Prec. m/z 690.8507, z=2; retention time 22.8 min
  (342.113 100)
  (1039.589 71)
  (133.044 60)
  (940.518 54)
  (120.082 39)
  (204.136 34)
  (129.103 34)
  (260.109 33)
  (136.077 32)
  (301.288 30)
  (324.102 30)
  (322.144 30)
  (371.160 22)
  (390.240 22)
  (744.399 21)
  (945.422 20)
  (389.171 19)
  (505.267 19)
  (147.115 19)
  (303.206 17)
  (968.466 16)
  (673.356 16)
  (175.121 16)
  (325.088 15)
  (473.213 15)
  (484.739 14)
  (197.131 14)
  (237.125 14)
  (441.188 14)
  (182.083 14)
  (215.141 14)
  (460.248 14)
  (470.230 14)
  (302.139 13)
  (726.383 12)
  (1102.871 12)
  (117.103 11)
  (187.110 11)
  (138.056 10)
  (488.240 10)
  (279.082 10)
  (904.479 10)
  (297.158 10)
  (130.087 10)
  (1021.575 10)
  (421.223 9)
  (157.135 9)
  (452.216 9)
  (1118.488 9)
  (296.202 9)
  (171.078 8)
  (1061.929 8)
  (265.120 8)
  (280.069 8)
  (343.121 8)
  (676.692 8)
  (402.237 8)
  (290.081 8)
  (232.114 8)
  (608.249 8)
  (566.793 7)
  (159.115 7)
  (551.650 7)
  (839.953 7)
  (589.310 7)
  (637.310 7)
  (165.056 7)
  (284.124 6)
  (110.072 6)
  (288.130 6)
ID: KSVSPSASPVVC[+57.0215]Y
Match confidence: 98%
Modifications: carbamidomethylation on C12
Chemical formula: C60H97N15O20S
Calculated monoisotopic mass: 1379.6755 Da
Precursor error: +8.2 ppm
Share of listed intensity explained: 37%
Bonds covered: 6 of 12
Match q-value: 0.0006
Species: Homo sapiens
Observed mass: 1379.687 Da
Cleavage: one end was not made by the enzyme
Order not fixed by the main ion series: K1-S4, P5-S8
Annotated peaks: 133.044 -> imm. C(cam), 136.077 -> imm. Y, 182.083 -> y1, 296.202 -> PVV internal, 324.102 -> y2-H2O, 342.113 -> y2, 402.237 -> b4, 421.223 -> b9(2+), 441.188 -> y3, 637.310 -> y5, 726.383 -> b8-H2O, 744.399 -> b8, 940.518 -> b10, 1021.575 -> b11-H2O, 1039.589 -> b11

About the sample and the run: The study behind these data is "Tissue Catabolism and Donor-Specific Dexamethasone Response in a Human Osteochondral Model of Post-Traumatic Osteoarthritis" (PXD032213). Species sampled: Homo sapiens. Proteins were digested with trypsin. The fragmentation method was HCD, and the measurements were made on Q Exactive HF-X.